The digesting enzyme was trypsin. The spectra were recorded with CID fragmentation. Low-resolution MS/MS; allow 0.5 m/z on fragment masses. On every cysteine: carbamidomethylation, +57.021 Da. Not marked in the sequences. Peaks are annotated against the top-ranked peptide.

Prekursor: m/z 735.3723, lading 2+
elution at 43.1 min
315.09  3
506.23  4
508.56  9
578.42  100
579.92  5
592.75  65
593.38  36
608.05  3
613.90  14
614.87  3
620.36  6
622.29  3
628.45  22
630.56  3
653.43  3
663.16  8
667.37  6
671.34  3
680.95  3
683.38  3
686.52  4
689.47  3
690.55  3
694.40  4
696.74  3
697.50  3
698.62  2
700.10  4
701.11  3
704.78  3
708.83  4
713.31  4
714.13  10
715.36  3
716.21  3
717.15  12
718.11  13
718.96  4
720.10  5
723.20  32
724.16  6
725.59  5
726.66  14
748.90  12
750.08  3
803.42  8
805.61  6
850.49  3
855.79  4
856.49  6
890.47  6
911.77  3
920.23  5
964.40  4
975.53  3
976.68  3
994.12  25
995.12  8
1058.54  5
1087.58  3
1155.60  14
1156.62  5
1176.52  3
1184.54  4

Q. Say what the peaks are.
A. y7 803.42; y8 +S 890.47; y10 +PA 1058.54; y11 +P 1155.60; y11 2+ 578.42; y12 2+ +A 613.90; b3 +DQA 315.09; b7 667.37; b12 1176.52; p-H2O 2+ 726.66; y11 iso1 1156.62

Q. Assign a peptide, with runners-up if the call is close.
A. DQAPPASGPNQIFK
Certainty: 0.99
Competing matches: none close

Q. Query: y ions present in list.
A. y7, y8, y10, y11 and y12.

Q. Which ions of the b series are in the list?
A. b3, b7 and b12.